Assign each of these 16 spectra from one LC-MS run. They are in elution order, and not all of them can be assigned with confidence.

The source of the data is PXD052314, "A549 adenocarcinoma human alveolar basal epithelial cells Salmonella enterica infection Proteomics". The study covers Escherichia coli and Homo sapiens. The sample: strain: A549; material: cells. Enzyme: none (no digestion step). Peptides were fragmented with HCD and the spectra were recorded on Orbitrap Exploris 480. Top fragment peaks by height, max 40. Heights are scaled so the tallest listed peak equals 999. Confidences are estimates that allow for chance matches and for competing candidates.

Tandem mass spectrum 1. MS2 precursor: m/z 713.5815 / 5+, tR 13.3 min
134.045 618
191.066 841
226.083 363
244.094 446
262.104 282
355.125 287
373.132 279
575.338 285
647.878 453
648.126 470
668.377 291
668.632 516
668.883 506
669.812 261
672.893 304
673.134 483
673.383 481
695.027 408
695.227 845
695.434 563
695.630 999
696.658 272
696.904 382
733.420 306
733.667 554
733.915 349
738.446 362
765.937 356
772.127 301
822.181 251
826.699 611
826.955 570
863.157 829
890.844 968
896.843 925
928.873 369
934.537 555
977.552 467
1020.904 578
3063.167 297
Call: not identified
Observed mass: 3562.871 Da

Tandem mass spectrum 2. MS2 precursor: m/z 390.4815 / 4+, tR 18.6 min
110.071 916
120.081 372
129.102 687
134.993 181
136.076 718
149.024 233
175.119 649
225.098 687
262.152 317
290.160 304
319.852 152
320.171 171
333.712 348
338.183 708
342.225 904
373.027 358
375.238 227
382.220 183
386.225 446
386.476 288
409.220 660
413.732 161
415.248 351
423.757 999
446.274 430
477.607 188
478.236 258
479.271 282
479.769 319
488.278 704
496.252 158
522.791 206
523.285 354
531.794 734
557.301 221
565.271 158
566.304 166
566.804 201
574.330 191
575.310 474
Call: KSRKDEIKQALSR
Reliability: secure, 99%
Backbone bonds with an ion: 6 of 12 | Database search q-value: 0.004 | Observed mass: 1557.897 Da | Order taken from the database: S2-K8
Fragment assignments:
175.119 → y1
262.152 → y2
375.238 → y3
386.225 → parent-17^4+
386.476 → parent-17^4+ 13C
446.274 → y4
477.607 → y12^3+
557.301 → y5-17
574.330 → y5

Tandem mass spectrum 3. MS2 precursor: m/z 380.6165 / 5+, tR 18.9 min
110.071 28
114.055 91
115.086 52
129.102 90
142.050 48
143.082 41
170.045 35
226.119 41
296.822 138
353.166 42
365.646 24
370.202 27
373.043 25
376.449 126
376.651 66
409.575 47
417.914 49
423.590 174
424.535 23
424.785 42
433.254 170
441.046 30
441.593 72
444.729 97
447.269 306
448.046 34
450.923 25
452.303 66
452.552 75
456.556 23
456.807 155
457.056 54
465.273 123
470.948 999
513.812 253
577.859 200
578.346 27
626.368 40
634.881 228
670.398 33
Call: no reliable match
Observed mass: 1898.046 Da

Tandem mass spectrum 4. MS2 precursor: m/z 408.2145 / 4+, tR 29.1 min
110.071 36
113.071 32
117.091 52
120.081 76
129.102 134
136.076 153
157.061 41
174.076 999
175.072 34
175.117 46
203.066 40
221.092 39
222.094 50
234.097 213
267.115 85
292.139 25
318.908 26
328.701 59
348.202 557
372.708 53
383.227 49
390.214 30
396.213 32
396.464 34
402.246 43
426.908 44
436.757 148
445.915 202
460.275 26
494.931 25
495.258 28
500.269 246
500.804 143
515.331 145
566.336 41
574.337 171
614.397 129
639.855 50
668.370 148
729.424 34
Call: MYGMFKKVNARER
Reliability: secure, 99%
Backbone bonds with an ion: 8 of 12 | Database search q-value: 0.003 | Observed mass: 1628.829 Da | Order taken from the database: V8-E12
Fragment assignments:
120.081 → imm F
136.076 → imm Y
175.117 → y1
267.115 → a2
372.708 → y6^2+
383.227 → y9^3+
426.908 → y10^3+
436.757 → y7^2+
445.915 → y11^3+
500.269 → y12^3+
500.804 → y8^2+
574.337 → y9^2+
639.855 → y10^2+
668.370 → y11^2+

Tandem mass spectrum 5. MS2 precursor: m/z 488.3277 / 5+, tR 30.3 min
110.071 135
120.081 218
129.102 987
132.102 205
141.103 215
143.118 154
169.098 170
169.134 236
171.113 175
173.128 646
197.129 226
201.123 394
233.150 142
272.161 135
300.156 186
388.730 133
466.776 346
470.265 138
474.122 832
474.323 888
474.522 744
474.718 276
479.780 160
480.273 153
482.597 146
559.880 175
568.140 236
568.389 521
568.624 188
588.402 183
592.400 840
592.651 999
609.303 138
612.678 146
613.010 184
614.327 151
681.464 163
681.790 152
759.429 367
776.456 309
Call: APVKKLVVKGGKKKKQVLKFTL
Reliability: uncertain, 60%
Observed mass: 2436.602 Da
Fragment assignments:
120.081 → imm F
132.102 → y1
141.103 → a2
169.098 → b2
233.150 → y2
474.122 → y21^5+
474.323 → y21^5+ 13C
474.522 → y21^5+ 13C2
474.718 → y21^5+ 13C3
681.464 → y18^3+

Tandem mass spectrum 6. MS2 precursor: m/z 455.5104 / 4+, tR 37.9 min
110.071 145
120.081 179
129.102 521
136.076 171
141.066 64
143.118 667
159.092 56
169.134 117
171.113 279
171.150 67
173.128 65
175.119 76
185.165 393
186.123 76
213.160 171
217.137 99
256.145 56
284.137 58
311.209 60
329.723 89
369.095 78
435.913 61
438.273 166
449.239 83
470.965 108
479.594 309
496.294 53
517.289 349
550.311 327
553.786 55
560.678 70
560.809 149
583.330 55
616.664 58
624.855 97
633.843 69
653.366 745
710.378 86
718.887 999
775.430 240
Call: AVVLMGKNTMMRKAIR
Reliability: secure, 98%
Backbone bonds with an ion: 8 of 15 | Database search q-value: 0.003 | Observed mass: 1818.012 Da | Order taken from the database: N8-I15
Fragment assignments:
143.118 → a2
171.113 → b2
175.119 → y1
185.165 → internal VL-28
186.123 → internal GK
213.160 → internal VL
435.913 → y11^3+
479.594 → y12^3+
496.294 → b5-18
517.289 → y13^3+
550.311 → y14^3+
560.809 → y9^2+
583.330 → y15^3+
624.855 → y10^2+
653.366 → y11^2+
710.378 → y12-17^2+
718.887 → y12^2+
775.430 → y13^2+

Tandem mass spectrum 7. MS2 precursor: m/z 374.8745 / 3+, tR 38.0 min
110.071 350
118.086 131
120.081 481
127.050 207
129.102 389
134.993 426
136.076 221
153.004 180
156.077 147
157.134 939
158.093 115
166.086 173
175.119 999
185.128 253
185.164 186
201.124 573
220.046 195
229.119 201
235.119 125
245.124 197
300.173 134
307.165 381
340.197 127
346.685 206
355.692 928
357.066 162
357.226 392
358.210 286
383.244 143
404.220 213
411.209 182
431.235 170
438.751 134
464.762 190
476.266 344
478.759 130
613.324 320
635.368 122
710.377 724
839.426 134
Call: ALVEPHGRIM
Reliability: secure, 98%
Backbone bonds with an ion: 5 of 9 | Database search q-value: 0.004 | Observed mass: 1121.602 Da | Order taken from the database: A1-L2, G7-M10
Fragment assignments:
110.071 → imm H
157.134 → a2
185.128 → b2
307.165 → y5^2+
355.692 → y6^2+
411.209 → y7-18^2+
476.266 → y4
613.324 → y5
710.377 → y6
839.426 → y7

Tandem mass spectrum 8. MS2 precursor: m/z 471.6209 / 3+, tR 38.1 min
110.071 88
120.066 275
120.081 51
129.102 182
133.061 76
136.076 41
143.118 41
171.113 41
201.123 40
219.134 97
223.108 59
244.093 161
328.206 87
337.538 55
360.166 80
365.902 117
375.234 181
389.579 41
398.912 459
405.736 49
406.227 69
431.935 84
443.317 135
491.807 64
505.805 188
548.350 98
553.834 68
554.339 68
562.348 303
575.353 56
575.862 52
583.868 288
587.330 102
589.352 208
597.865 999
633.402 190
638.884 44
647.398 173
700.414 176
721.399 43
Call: RYRPRAPIIAVT
Reliability: probable, 90%
Backbone bonds with an ion: 4 of 11 | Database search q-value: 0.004 | Observed mass: 1411.841 Da | Order taken from the database: R1-I8
Fragment assignments:
120.066 → y1
136.076 → imm Y
143.118 → internal AV-28
171.113 → internal AV
201.123 → y2-18
219.134 → y2
505.805 → b8^2+
553.834 → b9-17^2+
554.339 → b9-17^2+ 13C
562.348 → b9^2+
589.352 → b10-17^2+
597.865 → b10^2+
638.884 → b11-17^2+
647.398 → b11^2+
Probable second peptide in the scan: DQLKVHGF, 2+, precursor 472.25. Ions: y2 223.108, b2 244.093, y3 360.166, y5 587.330, y6 700.414, b6 721.399

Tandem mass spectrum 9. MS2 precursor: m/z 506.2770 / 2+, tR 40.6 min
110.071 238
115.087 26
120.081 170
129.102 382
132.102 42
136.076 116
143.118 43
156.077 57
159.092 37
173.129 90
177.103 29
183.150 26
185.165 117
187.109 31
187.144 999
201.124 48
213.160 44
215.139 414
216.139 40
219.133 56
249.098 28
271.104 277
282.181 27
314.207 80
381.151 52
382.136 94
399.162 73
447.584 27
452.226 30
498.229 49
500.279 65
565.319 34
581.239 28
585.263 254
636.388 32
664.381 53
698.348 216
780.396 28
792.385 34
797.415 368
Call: TIVISVQHD
Reliability: secure, 98%
Backbone bonds with an ion: 6 of 8 | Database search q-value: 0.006 | Observed mass: 1010.539 Da | Order taken from the database: T1-I2, H8-D9
Fragment assignments:
110.071 → imm H
173.129 → internal IS-28
185.165 → internal IV-28
187.109 → internal SV
187.144 → a2
201.124 → internal IS
213.160 → internal IV
215.139 → b2
271.104 → y2
314.207 → b3
381.151 → y3-18
382.136 → y3-17
399.162 → y3
452.226 → internal SVQH
498.229 → y4
585.263 → y5
698.348 → y6
780.396 → y7-17
797.415 → y7

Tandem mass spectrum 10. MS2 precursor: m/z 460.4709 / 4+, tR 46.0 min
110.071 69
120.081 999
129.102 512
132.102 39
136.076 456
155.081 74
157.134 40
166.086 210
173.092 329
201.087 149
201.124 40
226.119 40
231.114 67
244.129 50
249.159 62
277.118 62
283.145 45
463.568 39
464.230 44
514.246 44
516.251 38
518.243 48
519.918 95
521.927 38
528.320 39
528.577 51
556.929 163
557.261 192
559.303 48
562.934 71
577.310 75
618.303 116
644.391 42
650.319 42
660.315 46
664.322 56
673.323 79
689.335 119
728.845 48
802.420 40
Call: AEDKENYKKFYEQF
Reliability: uncertain, 60%
Observed mass: 1837.854 Da
Fragment assignments:
120.081 → imm F
136.076 → imm Y
166.086 → y1
173.092 → a2
201.087 → b2
244.129 → internal DK
277.118 → y2-17
618.303 → b10-18^2+
689.335 → y10-18^2+

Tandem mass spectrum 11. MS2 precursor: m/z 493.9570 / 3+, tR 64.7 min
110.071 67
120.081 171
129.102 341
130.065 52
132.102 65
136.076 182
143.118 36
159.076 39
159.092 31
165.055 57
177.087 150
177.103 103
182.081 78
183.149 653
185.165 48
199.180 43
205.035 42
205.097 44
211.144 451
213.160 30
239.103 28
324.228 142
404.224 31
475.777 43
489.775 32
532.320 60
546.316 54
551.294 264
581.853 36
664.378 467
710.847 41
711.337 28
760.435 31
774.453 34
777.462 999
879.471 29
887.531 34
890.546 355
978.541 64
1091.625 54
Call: GFFKKGDVVIVLTG
Reliability: probable, 90%
Backbone bonds with an ion: 5 of 13 | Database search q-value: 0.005 | Observed mass: 1478.849 Da | Order taken from the database: G1-F2, F3-V8, V11-L12, T13-G14
Fragment assignments:
120.081 → imm F
159.076 → y2-18
177.087 → y2
177.103 → a2
205.097 → b2
489.775 → b9^2+
546.316 → b10^2+
879.471 → b8
978.541 → b9
1091.625 → b10
Probable second peptide in the scan: PLLLFRTQ, 2+, precursor 494.30. Ions: b2 211.144, b3 324.228, y3 404.224, y4 551.294, y5 664.378, y6 777.462, y7 890.546

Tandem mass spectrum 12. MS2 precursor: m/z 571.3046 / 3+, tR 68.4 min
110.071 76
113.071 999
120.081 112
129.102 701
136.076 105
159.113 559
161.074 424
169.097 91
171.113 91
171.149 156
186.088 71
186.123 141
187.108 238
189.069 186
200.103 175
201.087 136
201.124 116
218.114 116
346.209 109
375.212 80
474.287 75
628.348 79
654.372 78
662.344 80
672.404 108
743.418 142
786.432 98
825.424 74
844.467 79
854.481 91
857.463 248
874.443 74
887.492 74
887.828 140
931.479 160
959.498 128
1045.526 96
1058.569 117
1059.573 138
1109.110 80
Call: KDNPLVNYTHLPTTV
Reliability: uncertain, 60%
Observed mass: 1710.892 Da
Fragment assignments:
110.071 → imm H
136.076 → imm Y
201.124 → y2-18
931.479 → y8
1045.526 → b9

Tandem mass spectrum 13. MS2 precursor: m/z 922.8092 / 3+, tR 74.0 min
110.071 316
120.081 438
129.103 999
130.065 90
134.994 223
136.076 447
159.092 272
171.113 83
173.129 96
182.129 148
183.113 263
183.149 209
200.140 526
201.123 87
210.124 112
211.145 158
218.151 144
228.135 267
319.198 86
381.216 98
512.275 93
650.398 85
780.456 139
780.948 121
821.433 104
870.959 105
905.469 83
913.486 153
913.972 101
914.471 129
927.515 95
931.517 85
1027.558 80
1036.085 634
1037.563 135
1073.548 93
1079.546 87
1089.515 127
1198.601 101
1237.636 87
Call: no peptide assigned
Observed mass: 2765.406 Da

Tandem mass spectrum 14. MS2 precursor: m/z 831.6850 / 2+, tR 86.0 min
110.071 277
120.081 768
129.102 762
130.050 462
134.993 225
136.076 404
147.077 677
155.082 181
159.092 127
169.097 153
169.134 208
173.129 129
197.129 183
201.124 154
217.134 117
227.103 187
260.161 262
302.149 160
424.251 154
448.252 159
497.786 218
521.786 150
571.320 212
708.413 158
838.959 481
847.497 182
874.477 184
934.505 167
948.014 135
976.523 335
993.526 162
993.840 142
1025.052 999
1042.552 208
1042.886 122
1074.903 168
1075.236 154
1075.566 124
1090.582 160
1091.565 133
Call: no reliable match
Observed mass: 1661.355 Da

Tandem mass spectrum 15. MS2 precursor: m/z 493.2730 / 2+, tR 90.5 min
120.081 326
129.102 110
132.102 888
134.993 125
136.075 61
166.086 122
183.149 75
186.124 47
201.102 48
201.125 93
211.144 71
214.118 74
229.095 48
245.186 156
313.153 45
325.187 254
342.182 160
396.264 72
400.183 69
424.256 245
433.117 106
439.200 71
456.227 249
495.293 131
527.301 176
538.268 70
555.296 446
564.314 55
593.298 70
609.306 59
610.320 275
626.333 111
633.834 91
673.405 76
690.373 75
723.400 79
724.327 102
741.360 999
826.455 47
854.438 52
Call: MPLNVADLI
Reliability: probable, 90%
Backbone bonds with an ion: 6 of 8 | Observed mass: 984.531 Da | Order taken from the database: M1-L3
Fragment assignments:
132.102 → y1
183.149 → internal PL-28
186.124 → internal NV-28
211.144 → internal PL
214.118 → internal NV
245.186 → y2
325.187 → internal PLN
342.182 → b3
400.183 → internal NVAD
424.256 → internal PLNV
439.200 → b4-17
456.227 → b4
495.293 → internal PLNVA
527.301 → a5
538.268 → b5-17
555.296 → b5
609.306 → b6-17
610.320 → internal PLNVAD
626.333 → b6
724.327 → b7-17
741.360 → b7
826.455 → a8
854.438 → b8

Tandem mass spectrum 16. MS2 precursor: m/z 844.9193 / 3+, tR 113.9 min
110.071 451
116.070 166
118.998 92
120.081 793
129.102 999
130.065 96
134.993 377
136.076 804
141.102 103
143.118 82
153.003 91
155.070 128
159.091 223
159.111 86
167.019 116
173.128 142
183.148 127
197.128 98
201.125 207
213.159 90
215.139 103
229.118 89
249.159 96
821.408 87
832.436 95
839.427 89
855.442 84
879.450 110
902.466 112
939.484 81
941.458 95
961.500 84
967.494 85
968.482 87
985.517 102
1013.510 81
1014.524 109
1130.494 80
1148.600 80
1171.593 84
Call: unidentified
Observed mass: 2531.736 Da